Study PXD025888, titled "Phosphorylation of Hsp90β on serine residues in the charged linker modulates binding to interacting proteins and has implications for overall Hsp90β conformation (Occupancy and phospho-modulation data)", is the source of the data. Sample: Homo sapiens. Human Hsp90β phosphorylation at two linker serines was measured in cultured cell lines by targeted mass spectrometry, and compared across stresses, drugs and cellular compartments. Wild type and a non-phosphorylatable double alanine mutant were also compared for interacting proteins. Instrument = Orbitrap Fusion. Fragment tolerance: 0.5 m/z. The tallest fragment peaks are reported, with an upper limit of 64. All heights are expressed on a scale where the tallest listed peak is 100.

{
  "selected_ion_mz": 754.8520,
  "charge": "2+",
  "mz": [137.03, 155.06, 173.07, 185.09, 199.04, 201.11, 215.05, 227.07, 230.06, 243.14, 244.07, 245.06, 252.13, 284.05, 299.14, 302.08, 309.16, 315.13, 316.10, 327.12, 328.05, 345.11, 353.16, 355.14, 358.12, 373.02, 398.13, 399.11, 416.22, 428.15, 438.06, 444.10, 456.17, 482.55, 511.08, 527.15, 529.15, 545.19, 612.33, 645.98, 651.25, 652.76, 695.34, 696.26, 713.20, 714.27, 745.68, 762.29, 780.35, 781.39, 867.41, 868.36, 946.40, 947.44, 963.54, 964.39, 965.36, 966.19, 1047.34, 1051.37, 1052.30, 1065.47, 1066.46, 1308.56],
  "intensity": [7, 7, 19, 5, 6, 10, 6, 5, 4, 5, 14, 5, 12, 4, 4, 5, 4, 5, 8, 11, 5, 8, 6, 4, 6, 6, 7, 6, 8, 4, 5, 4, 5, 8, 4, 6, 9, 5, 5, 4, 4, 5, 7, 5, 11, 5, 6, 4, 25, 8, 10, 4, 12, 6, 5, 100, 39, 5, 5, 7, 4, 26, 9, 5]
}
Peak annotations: 155.06: y1; 252.13: y2; 353.16: y3; 780.35: y7; 867.41: y8; 964.39: y9; 1065.47: y10; 1308.56: y13; 201.11: b2; 316.10: b3; 373.02: b4; 444.10: b5; 545.19: b6; 137.03: y1-H2O; 762.29: y7-H2O; 946.40: y9-H2O; 355.14: b4-H2O; 527.15: b6-H2O; 173.07: a2; 345.11: a4; 416.22: a5; 781.39: y7 iso1; 868.36: y8 iso1; 965.36: y9 iso1; 1066.46: y10 iso1
Peptide call: AEDGATPSPSNETPK(+8.01)
Chance of being right: 99%
Modified residues: a heavy SILAC label on K15
Formula: C55[13C]6H97N15[15N]2O27
Monoisotopic mass: 1507.6882 Da
Precursor mass error: +0.8 ppm
Intensity explained: 61%
Protein: Myristoylated alanine-rich C-kinase substrate (MARCKS, P29966)
Residues: 138-152
Observed mass: 1507.689 Da